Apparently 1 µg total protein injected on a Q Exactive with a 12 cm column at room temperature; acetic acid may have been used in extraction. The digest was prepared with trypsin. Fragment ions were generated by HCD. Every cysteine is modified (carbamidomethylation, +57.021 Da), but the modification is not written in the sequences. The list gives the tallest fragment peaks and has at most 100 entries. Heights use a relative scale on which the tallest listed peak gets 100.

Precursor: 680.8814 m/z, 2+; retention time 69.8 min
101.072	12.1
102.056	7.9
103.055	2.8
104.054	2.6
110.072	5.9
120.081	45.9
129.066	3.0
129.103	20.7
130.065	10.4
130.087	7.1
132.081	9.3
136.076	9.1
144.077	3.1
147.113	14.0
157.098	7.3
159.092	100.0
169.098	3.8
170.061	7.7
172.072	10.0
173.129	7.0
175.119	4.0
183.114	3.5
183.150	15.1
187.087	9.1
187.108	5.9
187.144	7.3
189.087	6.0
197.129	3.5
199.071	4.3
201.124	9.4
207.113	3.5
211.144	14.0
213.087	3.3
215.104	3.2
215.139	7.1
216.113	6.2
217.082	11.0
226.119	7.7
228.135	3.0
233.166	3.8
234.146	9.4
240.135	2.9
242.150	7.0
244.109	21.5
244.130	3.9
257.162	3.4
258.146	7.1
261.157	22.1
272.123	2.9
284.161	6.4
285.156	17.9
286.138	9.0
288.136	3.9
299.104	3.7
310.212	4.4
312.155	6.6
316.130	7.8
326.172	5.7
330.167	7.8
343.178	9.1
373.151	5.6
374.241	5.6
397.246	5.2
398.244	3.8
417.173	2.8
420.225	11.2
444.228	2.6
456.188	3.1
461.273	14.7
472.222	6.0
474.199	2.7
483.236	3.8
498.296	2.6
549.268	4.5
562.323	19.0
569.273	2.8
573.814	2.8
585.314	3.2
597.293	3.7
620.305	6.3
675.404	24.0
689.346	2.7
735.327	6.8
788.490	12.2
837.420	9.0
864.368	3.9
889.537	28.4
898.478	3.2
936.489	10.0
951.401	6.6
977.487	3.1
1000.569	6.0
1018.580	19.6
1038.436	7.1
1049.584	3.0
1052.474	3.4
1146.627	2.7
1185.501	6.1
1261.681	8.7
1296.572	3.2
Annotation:
147.113 → y1 +K
261.157 → y2 +N
374.241 → y3 +I
461.273 → y4 +S
562.323 → y5 +T
675.404 → y6 +L
788.490 → y7 +L
889.537 → y8 +T
1018.580 → y9 +E
1261.681 → y11 +GW
157.098 → b2 +VG
343.178 → b3 +W
472.222 → b4 +E
130.087 → y1-NH3
244.130 → y2-NH3
1000.569 → y9-H2O
129.103 → a2
444.228 → a4
373.151 → int(GWE)
474.199 → int(GWET)
102.056 → E immonium
159.092 → W immonium
Candidate peptides:
#1 VGWETLLTSINK	confident, 99%
Calculated mass: 1359.7398 Da
Intensity explained: 40%
Backbone bonds with an ion: 11 of 11
Measured neutral mass: 1359.748 Da